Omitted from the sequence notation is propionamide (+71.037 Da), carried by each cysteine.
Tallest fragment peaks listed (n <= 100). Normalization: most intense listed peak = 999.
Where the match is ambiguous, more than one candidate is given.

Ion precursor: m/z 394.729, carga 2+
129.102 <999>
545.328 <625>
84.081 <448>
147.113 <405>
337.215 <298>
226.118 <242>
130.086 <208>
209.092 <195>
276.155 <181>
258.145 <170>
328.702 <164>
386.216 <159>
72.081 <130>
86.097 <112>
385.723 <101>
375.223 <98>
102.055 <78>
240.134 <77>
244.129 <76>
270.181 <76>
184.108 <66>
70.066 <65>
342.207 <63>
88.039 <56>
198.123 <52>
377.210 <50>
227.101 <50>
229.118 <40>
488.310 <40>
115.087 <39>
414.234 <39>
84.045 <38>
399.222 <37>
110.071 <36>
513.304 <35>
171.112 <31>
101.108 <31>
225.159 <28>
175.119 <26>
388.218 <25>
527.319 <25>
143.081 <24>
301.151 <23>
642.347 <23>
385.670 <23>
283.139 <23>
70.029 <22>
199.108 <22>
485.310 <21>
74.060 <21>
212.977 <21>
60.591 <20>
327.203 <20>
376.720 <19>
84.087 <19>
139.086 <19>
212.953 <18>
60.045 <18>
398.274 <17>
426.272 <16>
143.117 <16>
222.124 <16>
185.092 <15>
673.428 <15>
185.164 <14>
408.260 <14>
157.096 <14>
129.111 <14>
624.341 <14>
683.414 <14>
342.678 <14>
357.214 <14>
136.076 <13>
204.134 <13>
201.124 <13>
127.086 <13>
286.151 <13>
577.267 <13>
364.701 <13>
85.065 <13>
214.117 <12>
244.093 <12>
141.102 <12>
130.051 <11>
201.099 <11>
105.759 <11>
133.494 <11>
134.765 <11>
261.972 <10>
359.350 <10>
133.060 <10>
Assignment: DKGLVEK
Reliability: confident
Mods: none; Bonds covered: 6 of 6; Precursor neutral mass: 787.443 Da
What each peak is: 72.08 is V immonium, 84.05 is E-H2O immonium, 84.08 is K-NH3 immonium, 86.10 is L/I immonium, 88.04 is a1, 101.11 is K immonium, 102.06 is E immonium, 129.10 is y1-H2O, 130.09 is y1-NH3, 143.12 is internal GL-CO, 147.11 is y1, 171.11 is internal GL, 199.11 is b4-NH3++, 201.12 is internal VE-CO, 226.12 is b2-H2O, 227.10 is b2-NH3, 229.12 is internal VE, 244.13 is b2, 258.15 is y2-H2O, 270.18 is internal GLV, 276.16 is y2, 283.14 is b3-H2O, 301.15 is b3, 328.70 is y6-NH3++, 337.22 is y6++, 357.21 is y3-H2O, 375.22 is y3, 385.72 is precursor-H2O++, 386.22 is precursor-NH3++, 398.27 is internal KGLV, 399.22 is internal GLVE, 414.23 is b4, 485.31 is a5, 488.31 is y4, 513.30 is b5, 527.32 is y5-H2O, 545.33 is y5, 642.35 is b6, 673.43 is y6

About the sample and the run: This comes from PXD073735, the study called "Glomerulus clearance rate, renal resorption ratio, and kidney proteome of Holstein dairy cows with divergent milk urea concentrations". Material from Bos taurus was analysed. Experimental condition: strain: German Holstein; material: kidney cortex and medulla; medium: total mixed ration, 15% crude protein. Proteins were subjected to digestion with trypsin. MS used: Q Exactive HF.